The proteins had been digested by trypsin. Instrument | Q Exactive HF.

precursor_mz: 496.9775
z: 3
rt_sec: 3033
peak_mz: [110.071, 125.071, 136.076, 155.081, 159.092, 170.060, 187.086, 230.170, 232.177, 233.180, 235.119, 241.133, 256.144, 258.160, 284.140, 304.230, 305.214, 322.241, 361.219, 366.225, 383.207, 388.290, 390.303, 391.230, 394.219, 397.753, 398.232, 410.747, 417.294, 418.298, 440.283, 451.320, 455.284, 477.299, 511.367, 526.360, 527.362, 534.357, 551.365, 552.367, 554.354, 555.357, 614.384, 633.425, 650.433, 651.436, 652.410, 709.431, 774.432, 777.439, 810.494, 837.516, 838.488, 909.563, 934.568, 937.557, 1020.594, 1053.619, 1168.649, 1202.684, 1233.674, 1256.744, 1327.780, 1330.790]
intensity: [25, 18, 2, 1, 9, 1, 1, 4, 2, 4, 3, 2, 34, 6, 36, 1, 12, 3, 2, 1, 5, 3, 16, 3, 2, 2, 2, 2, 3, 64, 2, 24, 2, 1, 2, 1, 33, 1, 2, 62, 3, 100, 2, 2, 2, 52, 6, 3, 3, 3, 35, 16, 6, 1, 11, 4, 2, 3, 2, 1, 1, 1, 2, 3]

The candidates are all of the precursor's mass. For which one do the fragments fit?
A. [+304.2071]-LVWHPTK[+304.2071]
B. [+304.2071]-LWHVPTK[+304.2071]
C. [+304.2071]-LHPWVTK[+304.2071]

Candidate C. Number of matched b and y ions: 4 for A, 4 for B and 10 for C.

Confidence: very high
Ions assigned:
| m/z | ion |
|---|---|
| 110.07 | H immonium |
| 159.09 | W immonium |
| 235.12 | int HP |
| 256.14 | int PW-CO |
| 284.14 | int PW |
| 305.21 | tag ion |
| 383.21 | int PWV |
| 390.30 | a1 |
| 410.75 | b4-H2O^2 |
| 418.30 | b1 |
| 451.32 | y1 |
| 527.36 | a2 |
| 534.36 | y2-H2O |
| 552.37 | y2 |
| 555.36 | b2 |
| 633.43 | y3-H2O |
| 651.44 | y3 |
| 652.41 | b3 |
| 810.49 | a4 |
| 837.52 | y4 |
| 838.49 | b4 |
| 909.56 | a5 |
| 934.57 | y5 |
| 937.56 | b5 |
| 1020.59 | b6-H2O |
| 1053.62 | y6-H2O |